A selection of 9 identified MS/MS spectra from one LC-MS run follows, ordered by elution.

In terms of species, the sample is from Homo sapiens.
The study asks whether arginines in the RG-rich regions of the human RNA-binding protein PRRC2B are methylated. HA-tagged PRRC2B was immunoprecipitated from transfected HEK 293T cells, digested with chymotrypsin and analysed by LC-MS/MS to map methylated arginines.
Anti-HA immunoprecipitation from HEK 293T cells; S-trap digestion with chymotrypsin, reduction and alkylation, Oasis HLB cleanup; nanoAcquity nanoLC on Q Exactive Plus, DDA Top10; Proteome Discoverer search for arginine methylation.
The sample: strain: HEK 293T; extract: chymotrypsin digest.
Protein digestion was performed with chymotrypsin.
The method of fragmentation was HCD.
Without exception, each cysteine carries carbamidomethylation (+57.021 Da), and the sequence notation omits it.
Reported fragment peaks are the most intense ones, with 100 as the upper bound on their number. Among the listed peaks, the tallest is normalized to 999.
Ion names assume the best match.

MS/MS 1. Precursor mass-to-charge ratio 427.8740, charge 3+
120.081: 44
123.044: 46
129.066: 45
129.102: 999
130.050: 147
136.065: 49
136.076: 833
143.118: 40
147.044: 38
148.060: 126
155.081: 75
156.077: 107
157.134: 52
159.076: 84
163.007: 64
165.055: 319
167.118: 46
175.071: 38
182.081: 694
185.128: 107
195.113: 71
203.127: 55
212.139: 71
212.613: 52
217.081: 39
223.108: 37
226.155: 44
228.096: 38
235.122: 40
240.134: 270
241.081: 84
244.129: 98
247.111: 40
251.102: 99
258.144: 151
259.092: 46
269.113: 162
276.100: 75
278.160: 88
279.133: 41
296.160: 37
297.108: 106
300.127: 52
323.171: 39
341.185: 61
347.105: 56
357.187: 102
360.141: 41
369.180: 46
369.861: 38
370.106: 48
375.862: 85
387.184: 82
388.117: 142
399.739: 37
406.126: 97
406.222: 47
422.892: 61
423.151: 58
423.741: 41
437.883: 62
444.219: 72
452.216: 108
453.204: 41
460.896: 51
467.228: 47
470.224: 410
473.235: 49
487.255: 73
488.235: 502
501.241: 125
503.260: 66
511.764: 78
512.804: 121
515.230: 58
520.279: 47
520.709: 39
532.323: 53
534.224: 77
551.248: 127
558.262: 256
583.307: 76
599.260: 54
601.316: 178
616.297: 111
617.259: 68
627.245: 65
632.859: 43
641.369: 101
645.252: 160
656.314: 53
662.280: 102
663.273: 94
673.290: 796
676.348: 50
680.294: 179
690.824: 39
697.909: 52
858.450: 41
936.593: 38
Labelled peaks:
  148.060 y1+ +E
  423.151 y3+ +M(+15.99)Q
  551.248 y4+ +K
  680.294 y5+ +E
  258.144 b2+ +KE
  387.184 b3+ +E
  488.235 b4+ +T
  601.316 b5+ +I
  858.450 b7+ +EK
  130.050 y1-H2O+
  259.092 y2-NH3+
  406.126 y3-NH3+
  534.224 y4-NH3+
  662.280 y5-H2O+
  663.273 y5-NH3+
  240.134 b2-H2O+
  369.180 b3-H2O+
  470.224 b4-H2O+
  583.307 b5-H2O+
  360.141 internal-EET
Proposed peptide: KEETIEKM(+15.99)QE at M+1
Probability correct: 0.99
Molecular formula: C52H89N13O22S
Bonds covered: 7 of 9
Protein match: Large ribosomal subunit protein uL24 (RPL26, P61254)
Protein positions: 136-145
Precursor neutral mass: 1280.600 Da (M+1 peak)

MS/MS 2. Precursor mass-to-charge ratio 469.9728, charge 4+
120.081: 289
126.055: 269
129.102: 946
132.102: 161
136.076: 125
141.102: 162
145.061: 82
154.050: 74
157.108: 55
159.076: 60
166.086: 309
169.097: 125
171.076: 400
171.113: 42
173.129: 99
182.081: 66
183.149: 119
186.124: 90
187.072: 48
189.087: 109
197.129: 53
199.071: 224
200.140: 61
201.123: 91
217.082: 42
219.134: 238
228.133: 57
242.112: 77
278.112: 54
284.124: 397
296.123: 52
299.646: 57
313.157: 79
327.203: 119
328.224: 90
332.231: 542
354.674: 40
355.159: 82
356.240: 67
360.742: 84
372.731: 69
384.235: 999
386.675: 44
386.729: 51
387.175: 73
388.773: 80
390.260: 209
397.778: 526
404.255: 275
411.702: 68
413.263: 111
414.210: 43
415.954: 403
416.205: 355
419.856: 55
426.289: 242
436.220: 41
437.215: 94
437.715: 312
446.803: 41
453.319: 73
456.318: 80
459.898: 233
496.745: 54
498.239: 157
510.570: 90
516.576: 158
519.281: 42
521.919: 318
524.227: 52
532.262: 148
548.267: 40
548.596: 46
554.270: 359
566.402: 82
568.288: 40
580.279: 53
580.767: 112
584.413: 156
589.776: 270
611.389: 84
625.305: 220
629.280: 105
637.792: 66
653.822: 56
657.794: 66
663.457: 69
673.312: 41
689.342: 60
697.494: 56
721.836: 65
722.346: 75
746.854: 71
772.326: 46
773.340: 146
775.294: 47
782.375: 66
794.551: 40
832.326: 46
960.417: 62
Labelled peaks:
  132.102 y1+ +L
  219.134 y2+ +S
  404.255 y4+ +GK
  519.281 y5+ +N(+0.98)
  496.745 y9++
  532.262 y10++ +A
  589.776 y11++ +D
  653.822 y12++ +K
  436.220 y12+++
  689.342 y13++ +A
  459.898 y13+++
  746.854 y14++ +D
  498.239 y14+++
  782.375 y15++ +A
  521.919 y15+++
  554.270 y16+++ +P
  415.954 y16++++
  437.715 y17++++ +S
  217.082 b2+ +ES
  201.123 y2-H2O+
  580.767 y11-H2O++
  199.071 b2-H2O+
  296.123 b3-H2O+
  189.087 a2+
  284.124 internal-PAD
  355.159 internal-PADA
  414.210 internal-DAAR
  416.205 y16++++ 13C
Proposed peptide: ESPADAKDAARDMN(+0.98)GKSL
Probability correct: 0.98
Molecular formula: C75H125N23O31S
Precursor mass error: -0.6 ppm
Bonds covered: 13 of 17
Precursor neutral mass: 1875.862 Da

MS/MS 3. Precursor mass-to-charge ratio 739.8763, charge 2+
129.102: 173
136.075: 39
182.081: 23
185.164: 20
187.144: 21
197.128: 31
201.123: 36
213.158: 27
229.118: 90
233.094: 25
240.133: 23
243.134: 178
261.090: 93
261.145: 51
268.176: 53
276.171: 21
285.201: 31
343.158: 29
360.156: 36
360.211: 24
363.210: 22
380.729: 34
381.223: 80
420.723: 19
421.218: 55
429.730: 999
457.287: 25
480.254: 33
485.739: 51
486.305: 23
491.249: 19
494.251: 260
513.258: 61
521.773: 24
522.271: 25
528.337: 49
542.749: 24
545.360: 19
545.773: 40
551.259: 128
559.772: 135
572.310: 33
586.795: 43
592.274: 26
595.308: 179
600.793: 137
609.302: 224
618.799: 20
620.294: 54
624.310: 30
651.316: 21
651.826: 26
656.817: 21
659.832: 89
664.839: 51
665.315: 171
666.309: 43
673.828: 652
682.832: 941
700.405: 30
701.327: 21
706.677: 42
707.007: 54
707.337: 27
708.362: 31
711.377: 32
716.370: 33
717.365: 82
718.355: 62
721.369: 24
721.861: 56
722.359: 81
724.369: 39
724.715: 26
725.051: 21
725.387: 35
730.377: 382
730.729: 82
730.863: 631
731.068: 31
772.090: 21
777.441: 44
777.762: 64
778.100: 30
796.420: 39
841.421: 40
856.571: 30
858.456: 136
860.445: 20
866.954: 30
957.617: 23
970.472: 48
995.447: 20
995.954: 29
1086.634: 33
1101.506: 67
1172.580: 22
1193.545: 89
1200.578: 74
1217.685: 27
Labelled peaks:
  261.145 y2+ +EL
  360.211 y3+ +V
  491.249 y4+ +M
  620.294 y5+ +E
  1193.545 y10+
  285.201 b2+ +KR
  528.337 b4+ +SR
  858.456 b7+ +NTD
  429.730 b7++
  494.251 b8++ +E
  559.772 b9++ +M
  609.302 b10++ +V
  673.828 b11++ +E
  243.134 y2-H2O+
  268.176 b2-NH3+
  363.210 b6-H2O++
  841.421 b7-NH3+
  420.723 b7-H2O++
  421.218 b7-NH3++
  970.472 b8-NH3+
  485.739 b8-NH3++
  1101.506 b9-NH3+
  551.259 b9-NH3++
  1200.578 b10-NH3+
  600.793 b10-NH3++
  665.315 b11-NH3++
  730.377 precursor-H2O++
  730.863 precursor-NH3++
  201.123 internal-VE-CO
  229.118 internal-VE
  233.094 internal-EM-CO
  261.090 internal-EM
  360.156 internal-EMV
Proposed peptide: KRSRNTDEMVEL at M+1
Probability correct: 0.99
Molecular formula: C59H104N20O22S
Bonds covered: 7 of 11
Protein match: Heterogeneous nuclear ribonucleoprotein K (HNRNPK, P61978)
Protein positions: 34-45
Precursor neutral mass: 1477.738 Da (M+1 peak)

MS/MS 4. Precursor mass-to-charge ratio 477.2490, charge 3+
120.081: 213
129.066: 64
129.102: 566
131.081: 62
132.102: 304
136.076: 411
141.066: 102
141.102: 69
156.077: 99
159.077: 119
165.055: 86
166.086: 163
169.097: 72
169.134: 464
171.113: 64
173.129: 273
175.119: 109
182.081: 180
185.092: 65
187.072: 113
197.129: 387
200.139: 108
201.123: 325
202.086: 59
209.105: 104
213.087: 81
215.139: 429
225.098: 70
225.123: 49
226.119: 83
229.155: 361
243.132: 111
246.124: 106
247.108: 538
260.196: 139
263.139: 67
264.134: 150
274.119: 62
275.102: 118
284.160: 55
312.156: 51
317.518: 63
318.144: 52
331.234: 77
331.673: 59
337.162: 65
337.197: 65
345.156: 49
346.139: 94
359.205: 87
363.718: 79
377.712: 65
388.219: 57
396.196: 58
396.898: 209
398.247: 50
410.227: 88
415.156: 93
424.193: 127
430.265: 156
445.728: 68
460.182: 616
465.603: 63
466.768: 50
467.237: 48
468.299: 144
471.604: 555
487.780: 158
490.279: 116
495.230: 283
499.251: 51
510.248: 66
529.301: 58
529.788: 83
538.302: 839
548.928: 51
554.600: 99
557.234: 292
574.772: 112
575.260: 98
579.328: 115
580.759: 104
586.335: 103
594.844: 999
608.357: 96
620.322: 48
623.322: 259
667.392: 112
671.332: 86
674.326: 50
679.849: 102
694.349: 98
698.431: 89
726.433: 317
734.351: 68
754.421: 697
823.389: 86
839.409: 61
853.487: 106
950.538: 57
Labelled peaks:
  132.102 y1+ +L
  260.196 y2+ +K
  331.234 y3+ +A
  468.299 y4+ +H
  667.392 y6+ +AQ
  754.421 y7+ +S
  377.712 y7++
  853.487 y8+ +V
  950.538 y9+ +P
  674.326 b6+
  579.328 y5-NH3+
  466.768 y9-H2O++
  274.119 b2-H2O+
  275.102 b2-NH3+
  345.156 b3-H2O+
  346.139 b3-NH3+
  460.182 b4-H2O+
  557.234 b5-H2O+
  264.134 a2+
  284.160 internal-PVS
  312.156 internal-DPV
  337.162 internal-AQH
  337.197 internal-HAK
  424.193 internal-SAQH
  136.076 imm. Y
Proposed peptide: QYADPVSAQHAKL at M+2
Probability correct: 0.99
Molecular formula: C63H98N18O20
Bonds covered: 8 of 12
Protein match: Polypyrimidine tract-binding protein 1 (PTBP1, P26599)
Protein positions: 227-239
Precursor neutral mass: 1428.725 Da (M+2 peak)

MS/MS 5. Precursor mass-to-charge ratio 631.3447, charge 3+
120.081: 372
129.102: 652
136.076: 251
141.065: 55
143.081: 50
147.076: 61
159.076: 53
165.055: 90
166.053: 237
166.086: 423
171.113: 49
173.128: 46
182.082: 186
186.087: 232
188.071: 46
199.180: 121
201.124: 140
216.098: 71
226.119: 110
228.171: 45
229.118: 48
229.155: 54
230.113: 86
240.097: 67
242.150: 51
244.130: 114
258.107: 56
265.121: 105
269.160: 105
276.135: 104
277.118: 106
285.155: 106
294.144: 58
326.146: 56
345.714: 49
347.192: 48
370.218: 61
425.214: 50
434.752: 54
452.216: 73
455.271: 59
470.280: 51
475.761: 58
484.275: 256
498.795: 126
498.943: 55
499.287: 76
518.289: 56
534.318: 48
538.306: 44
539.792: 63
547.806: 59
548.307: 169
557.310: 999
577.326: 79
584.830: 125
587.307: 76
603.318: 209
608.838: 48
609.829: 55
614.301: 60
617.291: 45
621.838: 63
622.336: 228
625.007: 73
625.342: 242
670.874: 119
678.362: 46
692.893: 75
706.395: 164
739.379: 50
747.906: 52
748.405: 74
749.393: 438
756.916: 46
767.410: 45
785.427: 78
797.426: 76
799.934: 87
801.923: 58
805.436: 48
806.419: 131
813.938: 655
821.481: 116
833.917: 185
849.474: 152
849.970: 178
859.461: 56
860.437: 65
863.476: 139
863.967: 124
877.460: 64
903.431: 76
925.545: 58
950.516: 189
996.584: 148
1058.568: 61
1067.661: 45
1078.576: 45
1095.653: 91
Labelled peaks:
  166.086 y1+ +F
  584.830 b11++
  670.874 b13++ +TA
  706.395 b14++ +A
  756.916 b15++ +T
  785.427 b16++ +G
  813.938 b17++ +G
  863.476 b18++ +V
  747.906 b15-H2O++
  748.405 b15-NH3++
  625.007 precursor-H2O+++
  216.098 internal-GTG
  226.119 internal-TAA-H2O
  230.113 internal-ATG
  244.130 internal-TAA
  120.081 imm. F
  625.342 precursor-H2O+++ 13C
Proposed peptide: RLQKRGTGGVDTAATGGVF at M+1
Probability correct: 0.90
Molecular formula: C80H135N27O26
Bonds covered: 7 of 18
Protein match: Creatine kinase U-type, mitochondrial (CKMT1A, P12532)
Protein positions: 349-367
Precursor neutral mass: 1891.012 Da (M+1 peak)

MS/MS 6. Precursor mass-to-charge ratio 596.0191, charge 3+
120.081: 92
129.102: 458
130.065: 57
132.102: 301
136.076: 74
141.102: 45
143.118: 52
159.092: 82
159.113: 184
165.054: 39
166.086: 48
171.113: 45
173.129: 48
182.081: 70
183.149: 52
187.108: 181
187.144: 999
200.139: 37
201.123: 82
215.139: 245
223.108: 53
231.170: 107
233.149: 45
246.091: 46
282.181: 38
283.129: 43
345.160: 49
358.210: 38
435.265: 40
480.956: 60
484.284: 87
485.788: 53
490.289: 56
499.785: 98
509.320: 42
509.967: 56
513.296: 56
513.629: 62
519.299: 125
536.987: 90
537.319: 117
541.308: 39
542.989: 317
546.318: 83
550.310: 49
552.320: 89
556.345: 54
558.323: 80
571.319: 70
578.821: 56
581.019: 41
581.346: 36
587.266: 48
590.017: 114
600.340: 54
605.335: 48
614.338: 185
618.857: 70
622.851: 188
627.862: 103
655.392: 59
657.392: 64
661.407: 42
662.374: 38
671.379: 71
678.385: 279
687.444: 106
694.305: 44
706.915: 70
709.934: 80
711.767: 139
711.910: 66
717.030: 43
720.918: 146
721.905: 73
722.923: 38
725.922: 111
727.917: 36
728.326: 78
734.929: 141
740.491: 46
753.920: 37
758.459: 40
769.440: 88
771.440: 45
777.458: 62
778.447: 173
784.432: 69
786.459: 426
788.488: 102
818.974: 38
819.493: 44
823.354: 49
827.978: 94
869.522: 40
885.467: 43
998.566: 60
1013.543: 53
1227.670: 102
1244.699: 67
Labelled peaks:
  132.102 y1+ +L
  231.170 y2+ +V
  687.444 y7+
  788.488 y8+ +T
  786.459 y14++
  215.139 b2+ +TI
  869.522 b7+
  435.265 b7++
  998.566 b8+ +E
  499.785 b8++
  550.310 b9++ +T
  578.821 b10++ +G
  1227.670 b11+ +A
  614.338 b11++
  678.385 b12++ +K
  734.929 b13++ +I
  778.447 b14++ +S
  827.978 b15++ +V
  777.458 y14-H2O++
  541.308 b9-H2O++
  605.335 b11-H2O++
  725.922 b13-H2O++
  769.440 b14-H2O++
  818.974 b15-H2O++
  187.144 a2+
  590.017 precursor-H2O+++
  159.113 internal-SV-CO
  173.129 internal-IS-CO
  187.108 internal-SV
  200.139 internal-AK
  201.123 internal-IS
  358.210 internal-TGAK
Proposed peptide: TIKRLQEETGAKISVL
Probability correct: 0.99
Molecular formula: C78H140N22O25
Precursor mass error: -0.3 ppm
Bonds covered: 10 of 15
Protein match: KH domain-containing, RNA-binding, signal transduction-associated protein 1 (KHDRBS1, Q07666)
Protein positions: 183-198
Precursor neutral mass: 1785.035 Da

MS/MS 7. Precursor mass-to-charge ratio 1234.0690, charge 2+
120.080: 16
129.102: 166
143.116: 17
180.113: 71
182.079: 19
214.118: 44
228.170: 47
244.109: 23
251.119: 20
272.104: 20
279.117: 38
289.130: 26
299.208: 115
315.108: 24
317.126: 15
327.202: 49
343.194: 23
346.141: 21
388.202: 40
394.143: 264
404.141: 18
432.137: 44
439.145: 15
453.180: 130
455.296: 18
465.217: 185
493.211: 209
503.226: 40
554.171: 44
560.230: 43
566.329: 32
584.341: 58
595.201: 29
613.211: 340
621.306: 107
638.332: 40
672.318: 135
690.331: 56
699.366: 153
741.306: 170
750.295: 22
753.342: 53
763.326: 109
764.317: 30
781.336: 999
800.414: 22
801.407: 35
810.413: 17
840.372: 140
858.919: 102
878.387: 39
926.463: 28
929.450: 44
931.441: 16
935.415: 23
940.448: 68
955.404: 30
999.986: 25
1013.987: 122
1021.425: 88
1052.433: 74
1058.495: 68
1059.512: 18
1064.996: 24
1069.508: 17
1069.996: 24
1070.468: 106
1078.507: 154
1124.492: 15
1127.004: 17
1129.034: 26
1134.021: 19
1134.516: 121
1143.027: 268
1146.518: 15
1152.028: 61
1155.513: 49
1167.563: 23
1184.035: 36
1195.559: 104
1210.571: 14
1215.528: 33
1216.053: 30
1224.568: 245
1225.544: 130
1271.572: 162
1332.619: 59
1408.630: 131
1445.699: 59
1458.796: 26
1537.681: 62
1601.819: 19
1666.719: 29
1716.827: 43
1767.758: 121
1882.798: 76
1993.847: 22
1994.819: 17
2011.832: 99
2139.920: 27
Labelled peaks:
  182.079 y1+ +Y
  750.295 y5+
  1021.425 y7+ +RD
  1134.516 y8+ +L
  1271.572 y9+ +H
  1408.630 y10+ +H
  1537.681 y11+ +E
  1666.719 y12+ +E
  1767.758 y13+ +T
  1882.798 y14+ +D
  2011.832 y15+ +E
  2139.920 y16+ +K
  1070.468 y16++
  1127.004 y17++ +I
  1155.513 y18++ +G
  1184.035 y19++ +G
  214.118 b3+ +VGG
  327.202 b4+ +I
  455.296 b5+ +K
  584.341 b6+ +E
  699.366 b7+ +D
  800.414 b8+ +T
  929.450 b9+ +E
  1058.495 b10+ +E
  1195.559 b11+ +H
  1332.619 b12+ +H
  1445.699 b13+ +L
  1601.819 b14+ +R
  801.407 b14++
  1716.827 b15+ +D
  858.919 b15++
  940.448 b16++ +Y
  1013.987 b17++ +F
  1078.507 b18++ +E
  1143.027 b19++ +E
  1994.819 y15-NH3+
  1146.518 y18-H2O++
  566.329 b6-H2O+
  931.441 b16-H2O++
  1069.508 b18-H2O++
  1069.996 b18-NH3++
  1134.021 b19-H2O++
  129.102 a2+
  299.208 a4+
  1167.563 a11+
  1224.568 precursor-H2O++
  120.080 imm. F
Proposed peptide: VGGIKEDTEEHHLRDYFEEY at M+1
Probability correct: 0.99
Molecular formula: C109H156N28O38
Bonds covered: 19 of 19
Protein match: Heterogeneous nuclear ribonucleoproteins A2/B1 (HNRNPA2B1, P22626)
Protein positions: 116-135
Precursor neutral mass: 2466.123 Da (M+1 peak)

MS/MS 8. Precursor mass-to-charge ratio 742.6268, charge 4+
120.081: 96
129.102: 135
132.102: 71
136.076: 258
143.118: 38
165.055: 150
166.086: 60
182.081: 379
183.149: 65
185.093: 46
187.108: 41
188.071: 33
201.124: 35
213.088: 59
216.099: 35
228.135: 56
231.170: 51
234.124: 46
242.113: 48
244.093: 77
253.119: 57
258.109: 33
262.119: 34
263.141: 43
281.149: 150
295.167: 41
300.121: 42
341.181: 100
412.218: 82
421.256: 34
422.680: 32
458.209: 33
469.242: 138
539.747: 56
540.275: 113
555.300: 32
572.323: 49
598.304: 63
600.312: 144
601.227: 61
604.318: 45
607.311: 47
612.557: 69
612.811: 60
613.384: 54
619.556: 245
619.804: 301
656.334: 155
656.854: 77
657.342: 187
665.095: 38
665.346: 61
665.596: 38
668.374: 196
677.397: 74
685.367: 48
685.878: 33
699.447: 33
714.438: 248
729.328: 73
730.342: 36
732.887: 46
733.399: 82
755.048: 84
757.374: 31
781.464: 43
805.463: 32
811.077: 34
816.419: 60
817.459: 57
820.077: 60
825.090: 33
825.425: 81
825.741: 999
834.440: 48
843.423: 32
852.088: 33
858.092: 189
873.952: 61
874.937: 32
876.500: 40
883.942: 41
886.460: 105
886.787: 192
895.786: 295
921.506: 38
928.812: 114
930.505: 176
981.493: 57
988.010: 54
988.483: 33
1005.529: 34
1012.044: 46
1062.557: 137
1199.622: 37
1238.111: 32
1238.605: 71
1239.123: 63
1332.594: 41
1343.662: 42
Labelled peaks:
  182.081 y1+ +Y
  281.149 y2+ +V
  817.459 y14++
  930.505 y16++ +PE
  1012.044 y17++ +Y
  213.088 b2+ +PD
  300.121 b3+ +S
  601.227 b5+ +WD
  729.328 b6+ +K
  422.680 b7++ +D
  1332.594 b11+
  1238.111 b21++
  825.741 b21+++
  858.092 b22+++ +P
  895.786 b23+++ +I
  928.812 b24+++ +V
  263.141 y2-H2O+
  685.367 y6-NH3+
  921.506 y16-H2O++
  185.093 a2+
  136.076 imm. Y
  1238.605 b21++ 13C
Proposed peptide: PDSWDKDVYPEPPRRTPVQPNPIVY at M+2
Probability correct: 0.99
Molecular formula: C136H201N35O40
Bonds covered: 12 of 24
Protein match: NADH dehydrogenase [ubiquinone] 1 beta subcomplex subunit 10 (NDUFB10, O96000)
Protein positions: 2-26
Precursor neutral mass: 2966.478 Da (M+2 peak)

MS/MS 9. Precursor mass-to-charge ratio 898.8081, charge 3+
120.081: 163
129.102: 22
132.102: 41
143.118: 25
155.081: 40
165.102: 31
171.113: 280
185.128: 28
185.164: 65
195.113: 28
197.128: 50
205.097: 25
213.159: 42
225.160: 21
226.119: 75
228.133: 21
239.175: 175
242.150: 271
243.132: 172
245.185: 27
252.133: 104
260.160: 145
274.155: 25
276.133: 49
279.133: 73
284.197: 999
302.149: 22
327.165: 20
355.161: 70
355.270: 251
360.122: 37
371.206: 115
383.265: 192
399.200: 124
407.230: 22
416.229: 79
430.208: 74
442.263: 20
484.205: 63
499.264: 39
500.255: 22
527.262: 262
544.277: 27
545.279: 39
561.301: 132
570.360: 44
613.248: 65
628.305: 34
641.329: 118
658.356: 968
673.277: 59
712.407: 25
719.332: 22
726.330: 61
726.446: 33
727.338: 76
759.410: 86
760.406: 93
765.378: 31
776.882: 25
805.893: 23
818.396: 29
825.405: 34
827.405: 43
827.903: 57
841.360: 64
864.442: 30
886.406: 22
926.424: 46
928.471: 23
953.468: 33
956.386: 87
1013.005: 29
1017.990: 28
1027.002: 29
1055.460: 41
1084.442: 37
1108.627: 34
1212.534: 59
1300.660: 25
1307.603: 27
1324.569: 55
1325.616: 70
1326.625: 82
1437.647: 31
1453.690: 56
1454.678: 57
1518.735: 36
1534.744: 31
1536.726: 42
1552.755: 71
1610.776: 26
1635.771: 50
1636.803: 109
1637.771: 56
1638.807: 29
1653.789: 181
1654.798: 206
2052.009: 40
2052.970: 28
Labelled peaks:
  132.102 y1+ +L
  260.160 y2+ +Q
  407.230 y3+ +F
  561.301 y5+ +PG
  658.356 y6+ +P
  759.410 y7+ +T
  171.113 b2+ +VA
  284.197 b3+ +L
  383.265 b4+ +V
  242.150 y2-H2O+
  243.132 y2-NH3+
  544.277 y5-NH3+
  641.329 y6-NH3+
  143.118 a2+
  355.270 a4+
  155.081 internal-PG
  185.128 internal-AL
  185.164 internal-LV-CO
  195.113 internal-PP
  197.128 internal-VP
  205.097 internal-GF
  213.159 internal-LV
  226.119 internal-PQ
  228.133 internal-QV
  252.133 internal-PPG
  276.133 internal-FQ
  302.149 internal-PGF
  355.161 internal-PQE
  399.200 internal-PPGF
  430.208 internal-PGFQ
  442.263 internal-IQVT
  484.205 internal-PQEE
  527.262 internal-PPGFQ
  613.248 internal-PQEEE
  726.330 internal-PQEEEL
  120.081 imm. F
  545.279 y5-NH3+ 13C
  727.338 internal-PQEEEL 13C
Proposed peptide: VALVPQEEELDDQKIQVTPPGFQL at M+1
Probability correct: 0.90
Molecular formula: C121H193N29O40
Bonds covered: 9 of 23
Protein match: X-ray repair cross-complementing protein 6 (XRCC6, P12956)
Protein positions: 411-434
Precursor neutral mass: 2693.402 Da (M+1 peak)